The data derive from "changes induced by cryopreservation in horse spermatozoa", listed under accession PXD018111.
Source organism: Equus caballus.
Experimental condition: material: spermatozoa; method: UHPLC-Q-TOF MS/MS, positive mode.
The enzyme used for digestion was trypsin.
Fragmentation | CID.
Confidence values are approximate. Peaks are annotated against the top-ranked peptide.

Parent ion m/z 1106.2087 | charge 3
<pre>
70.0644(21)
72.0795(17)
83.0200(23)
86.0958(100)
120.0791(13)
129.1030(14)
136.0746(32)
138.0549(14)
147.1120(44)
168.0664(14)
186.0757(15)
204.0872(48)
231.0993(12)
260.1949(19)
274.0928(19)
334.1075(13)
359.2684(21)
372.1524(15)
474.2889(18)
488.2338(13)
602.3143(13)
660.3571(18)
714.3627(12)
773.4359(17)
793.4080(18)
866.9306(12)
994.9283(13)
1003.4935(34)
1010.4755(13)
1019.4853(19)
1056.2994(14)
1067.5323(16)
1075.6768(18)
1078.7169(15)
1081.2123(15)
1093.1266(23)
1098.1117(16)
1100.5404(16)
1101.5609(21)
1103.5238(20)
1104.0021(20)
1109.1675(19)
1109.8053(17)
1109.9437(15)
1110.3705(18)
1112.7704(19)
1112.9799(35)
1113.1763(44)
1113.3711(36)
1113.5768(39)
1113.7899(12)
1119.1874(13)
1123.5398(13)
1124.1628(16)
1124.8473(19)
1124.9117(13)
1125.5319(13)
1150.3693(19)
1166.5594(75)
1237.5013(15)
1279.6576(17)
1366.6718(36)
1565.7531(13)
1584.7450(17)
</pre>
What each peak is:
70.0644 → immonium P
72.0795 → immonium V
86.0958 → immonium L/I
120.0791 → immonium F
129.1030 → y1-H2O
136.0746 → immonium Y
147.1120 → y1
231.0993 → b2
260.1949 → y2
359.2684 → y3
474.2889 → y4
488.2338 → b4
660.3571 → y6
714.3627 → b13-H2O^2+
773.4359 → y7
793.4080 → b15-H2O^2+
866.9306 → b16^2+
1003.4935 → y9
1010.4755 → b19-H2O^2+
1019.4853 → b19^2+
1067.5323 → b20-NH3^2+
1100.5404 → parent-NH3^3+
1166.5594 → y10
1279.6576 → y11
1366.6718 → y12
1584.7450 → y14
Peptide matches:
#1 TEEKPIFSLDTIASAESMSIYDDIDADVLK (0.90)
Chemical formula: C145H230N32O54S; Error: +2.6 ppm; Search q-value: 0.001; Precursor neutral mass: 3315.604 Da